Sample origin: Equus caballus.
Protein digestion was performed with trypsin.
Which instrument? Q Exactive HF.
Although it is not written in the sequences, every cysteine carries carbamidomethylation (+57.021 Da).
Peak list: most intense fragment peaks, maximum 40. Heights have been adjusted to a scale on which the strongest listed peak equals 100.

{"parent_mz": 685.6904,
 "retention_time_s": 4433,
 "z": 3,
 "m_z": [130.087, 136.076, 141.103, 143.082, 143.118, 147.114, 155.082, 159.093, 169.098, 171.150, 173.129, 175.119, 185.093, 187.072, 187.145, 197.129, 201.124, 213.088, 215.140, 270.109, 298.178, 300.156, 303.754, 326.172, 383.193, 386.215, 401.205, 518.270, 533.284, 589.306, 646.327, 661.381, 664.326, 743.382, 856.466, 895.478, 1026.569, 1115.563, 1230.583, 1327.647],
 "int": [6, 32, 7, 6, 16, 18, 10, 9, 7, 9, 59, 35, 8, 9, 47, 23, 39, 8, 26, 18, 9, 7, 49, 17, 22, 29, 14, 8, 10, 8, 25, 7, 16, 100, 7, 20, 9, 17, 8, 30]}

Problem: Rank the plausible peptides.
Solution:
#1 ADLTITLPDGYSFKFPNR, firm, 99%

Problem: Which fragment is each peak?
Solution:
immonium Y: 136.076
y1: 175.119
b2: 187.072
internal PDG: 270.109
b3: 300.156
internal LPD: 326.172
b4-H2O: 383.193
y3: 386.215
b4: 401.205
y4: 533.284
y5: 661.381
y11²⁺: 664.326
y7: 895.478
y9: 1115.563
y10: 1230.583
y11: 1327.647

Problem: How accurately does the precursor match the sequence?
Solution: With a calculated m/z of 685.6897, the error comes to +1.0 ppm.

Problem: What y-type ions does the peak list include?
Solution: y1, y3, y4, y5, y7, y9, y10 and y11.

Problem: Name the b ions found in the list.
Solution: b2, b3 and b4.